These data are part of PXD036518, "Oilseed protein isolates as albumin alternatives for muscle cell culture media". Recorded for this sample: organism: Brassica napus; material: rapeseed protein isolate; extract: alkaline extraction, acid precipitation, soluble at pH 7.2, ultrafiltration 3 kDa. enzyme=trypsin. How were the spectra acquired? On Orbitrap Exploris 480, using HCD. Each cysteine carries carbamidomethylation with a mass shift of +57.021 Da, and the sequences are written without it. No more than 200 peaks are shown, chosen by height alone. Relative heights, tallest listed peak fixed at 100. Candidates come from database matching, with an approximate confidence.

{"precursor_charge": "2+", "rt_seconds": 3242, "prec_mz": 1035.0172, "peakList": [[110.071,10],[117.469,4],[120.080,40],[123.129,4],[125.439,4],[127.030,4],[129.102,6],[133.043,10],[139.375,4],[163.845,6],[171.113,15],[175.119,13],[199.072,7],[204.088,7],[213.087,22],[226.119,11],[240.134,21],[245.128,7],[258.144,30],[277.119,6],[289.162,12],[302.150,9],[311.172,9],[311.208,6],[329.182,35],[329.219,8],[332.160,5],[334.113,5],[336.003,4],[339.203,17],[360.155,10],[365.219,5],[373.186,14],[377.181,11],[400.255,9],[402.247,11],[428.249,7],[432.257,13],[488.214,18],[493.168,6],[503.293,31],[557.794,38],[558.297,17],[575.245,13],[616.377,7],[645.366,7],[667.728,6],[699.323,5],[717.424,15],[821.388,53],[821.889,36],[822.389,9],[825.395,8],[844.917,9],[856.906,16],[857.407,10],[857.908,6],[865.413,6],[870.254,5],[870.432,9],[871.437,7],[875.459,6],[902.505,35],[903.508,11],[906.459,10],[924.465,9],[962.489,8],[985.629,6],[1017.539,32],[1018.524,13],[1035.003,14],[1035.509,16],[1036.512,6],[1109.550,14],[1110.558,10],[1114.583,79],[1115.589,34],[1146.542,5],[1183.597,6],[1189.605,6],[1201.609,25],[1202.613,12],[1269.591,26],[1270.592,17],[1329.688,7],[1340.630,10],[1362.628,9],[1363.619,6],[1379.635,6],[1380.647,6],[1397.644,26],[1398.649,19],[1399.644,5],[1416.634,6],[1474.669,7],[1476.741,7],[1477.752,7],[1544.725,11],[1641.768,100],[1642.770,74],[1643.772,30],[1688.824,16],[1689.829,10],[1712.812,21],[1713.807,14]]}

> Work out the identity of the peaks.
175.119: y1 +R
432.257: y4 +GVT
645.366: y6 +NV
875.459: y8 +TE
962.489: y9 +S
1109.550: y10 +F
1269.591: y11 +C
1340.630: y12 +A
1397.644: y13 +G
699.323: y13++
1544.725: y14 +F
1641.768: y15 +P
821.388: y15++
1712.812: y16 +A
856.906: y16++
171.113: b2 +VA
258.144: b3 +S
428.249: b5 +VA
1379.635: y13-H2O
240.134: b3-H2O
339.203: b4-H2O
400.255: a5
1035.003: p++
302.150: PFG internal
329.182: ASVA internal
373.186: APFG internal
120.080: Imm-F
133.043: Imm-C(cam)
821.889: y15++ isotope
822.389: y15++ 2nd isotope
857.407: y16++ isotope
857.908: y16++ 2nd isotope
1035.509: p++ isotope
1110.558: y10 isotope
1270.592: y11 isotope
1380.647: y13-H2O isotope
1398.649: y13 isotope
1399.644: y13 2nd isotope
1642.770: y15 isotope
1643.772: y15 2nd isotope
1713.807: y16 isotope

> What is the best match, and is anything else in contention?
VASVAPFGACFSTENVGVTR, probability 0.90

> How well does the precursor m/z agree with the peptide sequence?
Since the calculated m/z is 1035.0097, the error works out to +7.3 ppm.

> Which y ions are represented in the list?
y1, y4, y6, y8, y9, y10, y11, y12, y13, y14, y15 and y16.